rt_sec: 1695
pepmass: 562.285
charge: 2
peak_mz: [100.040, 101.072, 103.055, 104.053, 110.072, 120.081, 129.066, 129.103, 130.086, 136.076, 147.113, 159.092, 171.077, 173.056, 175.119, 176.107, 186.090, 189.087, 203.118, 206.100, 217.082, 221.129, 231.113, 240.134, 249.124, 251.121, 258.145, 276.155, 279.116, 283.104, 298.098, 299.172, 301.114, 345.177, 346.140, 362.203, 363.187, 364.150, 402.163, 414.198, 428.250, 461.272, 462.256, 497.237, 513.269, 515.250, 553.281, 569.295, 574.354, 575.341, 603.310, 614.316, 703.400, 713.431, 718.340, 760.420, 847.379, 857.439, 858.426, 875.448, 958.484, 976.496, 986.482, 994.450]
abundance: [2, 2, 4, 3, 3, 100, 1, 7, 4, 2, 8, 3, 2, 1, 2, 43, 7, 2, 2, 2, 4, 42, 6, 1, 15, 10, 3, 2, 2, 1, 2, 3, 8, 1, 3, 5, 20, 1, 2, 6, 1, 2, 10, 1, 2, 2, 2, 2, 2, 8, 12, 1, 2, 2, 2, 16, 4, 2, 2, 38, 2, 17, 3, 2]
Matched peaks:
120.081	imm(F)
221.129	a(2)
875.448	y(8)
363.187	y(3)
976.496	y(9)
760.420	y(7)
249.124	b(2)
462.256	y(4)
147.113	y(1)
301.114	int DGQ
575.341	y(5)
129.103	y(1)-H2O
231.113	b(2)-H2O
414.198	int DGQL
217.082	int TD
130.086	y(1)-NH3
346.140	b(3)-H2O
258.145	y(2)-H2O
299.172	int GQL
703.400	y(6)
276.155	y(2)
101.072	imm(Q)
958.484	y(9)-H2O
189.087	int TD-CO
857.439	y(8)-H2O
858.426	y(8)-NH3
553.281	precursor-H2O++
402.163	int TDGQ
173.056	int DG
364.150	b(3)
428.250	int QLVS
345.177	y(3)-H2O
Peptide candidates:
1. FTDGQLVSQ[Deamidated]K | near certain
Modifications: deamidation on Q9
Molecular formula: C49H78N12O18
Share of listed intensity explained: 71%
Backbone bonds with an ion: 9 of 9
Protein match: Egl nine homolog 1 (EGLN1, Q9GZT9)
Species: Homo sapiens
Precursor neutral mass: 1122.555 Da

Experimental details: The sample is from Homo sapiens. Sample details: strain: HEK293T; medium: DMEM with 10% fetal calf serum and 2 mM glutamine; method: Q Exactive, HCD, label-free. The digesting enzyme was trypsin. Tandem mass spectra were obtained by HCD.